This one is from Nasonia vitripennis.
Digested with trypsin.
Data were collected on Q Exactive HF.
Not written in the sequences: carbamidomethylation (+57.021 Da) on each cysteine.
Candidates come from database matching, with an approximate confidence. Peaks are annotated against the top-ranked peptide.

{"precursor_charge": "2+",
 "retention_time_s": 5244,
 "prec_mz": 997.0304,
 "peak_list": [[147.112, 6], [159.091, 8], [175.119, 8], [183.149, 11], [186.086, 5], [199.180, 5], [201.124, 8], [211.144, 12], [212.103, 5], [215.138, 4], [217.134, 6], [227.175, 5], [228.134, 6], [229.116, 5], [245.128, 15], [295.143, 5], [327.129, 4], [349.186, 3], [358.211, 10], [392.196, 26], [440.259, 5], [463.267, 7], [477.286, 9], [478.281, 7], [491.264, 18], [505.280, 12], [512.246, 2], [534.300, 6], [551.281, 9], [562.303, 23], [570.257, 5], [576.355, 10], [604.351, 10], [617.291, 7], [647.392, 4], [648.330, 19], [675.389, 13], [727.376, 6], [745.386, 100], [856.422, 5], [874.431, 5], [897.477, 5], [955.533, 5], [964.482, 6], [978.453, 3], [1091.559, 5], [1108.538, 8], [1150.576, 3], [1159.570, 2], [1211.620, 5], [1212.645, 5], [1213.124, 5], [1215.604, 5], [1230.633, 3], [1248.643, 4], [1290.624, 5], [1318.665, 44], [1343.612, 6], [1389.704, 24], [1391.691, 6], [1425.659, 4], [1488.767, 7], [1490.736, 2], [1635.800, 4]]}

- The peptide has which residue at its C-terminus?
  K, lysine.

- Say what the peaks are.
  147.112 [y1 +K] | 551.281 [y5] | 648.330 [y6 +P] | 745.386 [y7 +P] | 874.431 [y8 +E] | 1108.538 [y10 +SF] | 1318.665 [y12 +PL] | 1389.704 [y13 +A] | 1488.767 [y14 +V] | 211.144 [b2 +LP] | 358.211 [b3 +F] | 505.280 [b4 +F] | 604.351 [b5 +V] | 675.389 [b6 +A] | 727.376 [y7-H2O] | 856.422 [y8-H2O] | 183.149 [a2] | 477.286 [a4] | 576.355 [a5] | 647.392 [a6] | 201.124 [int(LS)] | 217.134 [int(PF-CO)] | 245.128 [int(PF)] | 295.143 [int(FF)] | 349.186 [int(PPPG)] | 392.196 [int(PFF)] | 491.264 [int(PFFV)] | 512.246 [int(PPPGY)] | 562.303 [int(PFFVA)]

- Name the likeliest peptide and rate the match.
  LPFFVAPLSFEPPPGYSK (confident, 99%)

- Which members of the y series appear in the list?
  y1, y5, y6, y7, y8, y10, y12, y13 and y14.

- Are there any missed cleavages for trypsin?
  None were missed.